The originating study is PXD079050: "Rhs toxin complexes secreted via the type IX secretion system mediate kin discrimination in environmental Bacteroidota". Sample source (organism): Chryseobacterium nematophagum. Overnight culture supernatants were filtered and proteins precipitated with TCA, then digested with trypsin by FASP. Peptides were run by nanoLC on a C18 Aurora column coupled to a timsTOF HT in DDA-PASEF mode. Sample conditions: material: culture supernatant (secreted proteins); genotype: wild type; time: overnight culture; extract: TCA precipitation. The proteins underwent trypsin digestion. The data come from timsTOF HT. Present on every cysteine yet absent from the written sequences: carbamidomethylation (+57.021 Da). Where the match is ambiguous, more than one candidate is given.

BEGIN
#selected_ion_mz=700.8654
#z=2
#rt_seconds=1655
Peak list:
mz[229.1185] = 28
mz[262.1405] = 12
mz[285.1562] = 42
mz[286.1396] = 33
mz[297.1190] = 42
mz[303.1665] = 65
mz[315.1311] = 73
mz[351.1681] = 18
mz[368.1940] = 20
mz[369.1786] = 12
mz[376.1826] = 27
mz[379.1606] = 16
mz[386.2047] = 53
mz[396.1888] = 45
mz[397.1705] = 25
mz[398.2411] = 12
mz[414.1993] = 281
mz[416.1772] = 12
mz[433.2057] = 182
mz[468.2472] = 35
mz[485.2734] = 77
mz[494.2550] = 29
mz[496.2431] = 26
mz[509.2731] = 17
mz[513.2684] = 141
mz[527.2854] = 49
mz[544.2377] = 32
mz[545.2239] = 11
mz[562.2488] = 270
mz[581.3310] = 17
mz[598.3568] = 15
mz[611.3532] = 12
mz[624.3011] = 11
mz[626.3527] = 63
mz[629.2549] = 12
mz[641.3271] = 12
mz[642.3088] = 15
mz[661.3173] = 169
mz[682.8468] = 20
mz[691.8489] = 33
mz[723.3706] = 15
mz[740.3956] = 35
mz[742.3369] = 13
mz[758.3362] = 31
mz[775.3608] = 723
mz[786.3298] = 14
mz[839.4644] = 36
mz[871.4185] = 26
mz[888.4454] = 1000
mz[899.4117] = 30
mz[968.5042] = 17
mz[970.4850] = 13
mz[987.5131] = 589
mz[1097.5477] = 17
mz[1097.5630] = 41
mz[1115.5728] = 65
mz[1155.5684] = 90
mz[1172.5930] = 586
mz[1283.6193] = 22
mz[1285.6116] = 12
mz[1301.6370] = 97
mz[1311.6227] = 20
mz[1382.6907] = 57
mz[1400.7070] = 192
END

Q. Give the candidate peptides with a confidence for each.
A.
#1 VEGQVINVEGNDK, good

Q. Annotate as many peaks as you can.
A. 229.1185 (b2), 262.1405 (y2), 285.1562 (internal-GQV), 286.1396 (b3), 297.1190 (internal-EGQ-H2O), 315.1311 (internal-EGQ), 376.1826 (y3), 386.2047 (a4), 396.1888 (b4-H2O), 397.1705 (b4-NH3), 398.2411 (internal-GQVI), 414.1993 (b4), 416.1772 (y4-NH3), 433.2057 (y4), 485.2734 (a5), 494.2550 (y9^2), 496.2431 (b5-NH3), 513.2684 (b5), 544.2377 (y5-H2O), 545.2239 (y5-NH3), 562.2488 (y5), 598.3568 (a6), 626.3527 (b6), 661.3173 (y6), 691.8489 (precursor-H2O^2), 723.3706 (b7-NH3), 740.3956 (b7), 758.3362 (y7-NH3), 775.3608 (y7), 839.4644 (b8), 871.4185 (y8-NH3), 888.4454 (y8), 968.5042 (b9), 970.4850 (y9-NH3), 987.5131 (y9), 1097.5630 (y10-H2O), 1115.5728 (y10), 1155.5684 (y11-NH3), 1172.5930 (y11), 1283.6193 (y12-H2O), 1301.6370 (y12), 1400.7070 (precursor)

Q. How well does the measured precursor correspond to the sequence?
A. +15.6 ppm, based on a calculated m/z of 700.8544.

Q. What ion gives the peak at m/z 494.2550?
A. The annotation at m/z 494.2550 is y9^2, which stands for the last 9 residues (VINVEGNDK), charge 2+.

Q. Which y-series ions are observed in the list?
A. y2, y3, y4, y5, y6, y7, y8, y9, y10, y11 and y12.